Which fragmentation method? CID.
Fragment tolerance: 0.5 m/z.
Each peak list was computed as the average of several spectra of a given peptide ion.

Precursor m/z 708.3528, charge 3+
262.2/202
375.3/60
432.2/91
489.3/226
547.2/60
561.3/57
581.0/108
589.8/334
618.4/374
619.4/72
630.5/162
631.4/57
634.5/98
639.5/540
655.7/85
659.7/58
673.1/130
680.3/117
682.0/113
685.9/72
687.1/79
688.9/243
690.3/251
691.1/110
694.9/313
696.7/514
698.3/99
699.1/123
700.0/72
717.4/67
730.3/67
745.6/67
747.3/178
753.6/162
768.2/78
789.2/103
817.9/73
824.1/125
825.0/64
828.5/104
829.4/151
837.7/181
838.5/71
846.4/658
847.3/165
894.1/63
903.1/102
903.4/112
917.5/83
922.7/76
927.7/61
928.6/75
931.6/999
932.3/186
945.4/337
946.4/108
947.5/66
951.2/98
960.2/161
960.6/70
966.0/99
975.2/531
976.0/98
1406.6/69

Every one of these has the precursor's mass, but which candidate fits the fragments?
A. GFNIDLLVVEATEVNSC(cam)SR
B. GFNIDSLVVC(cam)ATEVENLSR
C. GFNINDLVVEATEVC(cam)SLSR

It is B, GFNIDSLVVC(cam)ATEVENLSR.

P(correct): 0.99
Fragment annotation: 262.2 = y2, 375.3 = y3, 489.3 = y4, 618.4 = y5, 717.4 = y6, 589.8 = y10²⁺, 688.9 = y12²⁺, 745.6 = y13²⁺, 789.2 = y14²⁺, 903.4 = y16²⁺, 960.2 = y17²⁺, 432.2 = b4, 547.2 = b5, 747.3 = b7, 945.4 = b9, 1406.6 = b13, 753.6 = b14²⁺, 817.9 = b15²⁺, 931.6 = b17²⁺, 975.2 = b18²⁺, 894.1 = y16-H2O²⁺, 730.3 = b7-NH3, 694.9 = b13-H2O²⁺, 966.0 = b18-H2O²⁺, 630.5 = b12-H2O²⁺ or y11-H2O²⁺, 639.5 = y11²⁺ or b12²⁺, 680.3 = y12-NH3²⁺ or y12-H2O²⁺, 829.4 = b8-NH3 or y7-NH3, 846.4 = y7 or b8, 619.4 = y5 M+1, 946.4 = b9 M+1